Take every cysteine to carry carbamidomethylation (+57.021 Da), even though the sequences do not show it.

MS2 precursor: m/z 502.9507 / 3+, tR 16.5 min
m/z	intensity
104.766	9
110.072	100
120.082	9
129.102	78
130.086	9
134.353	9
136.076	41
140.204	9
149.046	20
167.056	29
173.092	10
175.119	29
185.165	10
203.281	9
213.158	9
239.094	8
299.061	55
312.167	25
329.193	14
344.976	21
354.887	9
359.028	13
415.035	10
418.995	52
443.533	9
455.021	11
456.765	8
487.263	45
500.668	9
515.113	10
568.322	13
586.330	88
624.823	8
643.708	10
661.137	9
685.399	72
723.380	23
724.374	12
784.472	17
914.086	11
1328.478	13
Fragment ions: 175.12 [y1]; 329.19 [y3]; 487.26 [y5]; 685.40 [y7]; 784.47 [y8]; 723.38 [b7]; 312.17 [y3-NH3]; 568.32 [y6-H2O]; 624.82 [y13-NH3++]; 110.07 [imm(H)]
Plausible peptides:
- KLESGAHVVVGTPGR [90%]
Formula: C65H111N21O20
Theoretical neutral mass: 1505.8314 Da
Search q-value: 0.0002
From protein: RNA helicase (RRG08_005804, A0AAE0ZV37)
Protein positions: 154-168
Species: Elysia crispata
Observed mass: 1505.830 Da

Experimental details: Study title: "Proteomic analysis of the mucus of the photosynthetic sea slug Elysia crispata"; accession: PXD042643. The material is from Elysia crispata. Mucus extracted in Tris/urea/SDS buffer, reduced, alkylated, acetone-precipitated; SDS-PAGE, in-gel trypsin digestion; nanoLC (EASY-Spray C18, 120 min gradient) on Q Exactive Orbitrap MS/MS. The sample: material: mucus; time: adult. Digestion enzyme: trypsin. Which instrument and fragmentation? Q Exactive and HCD.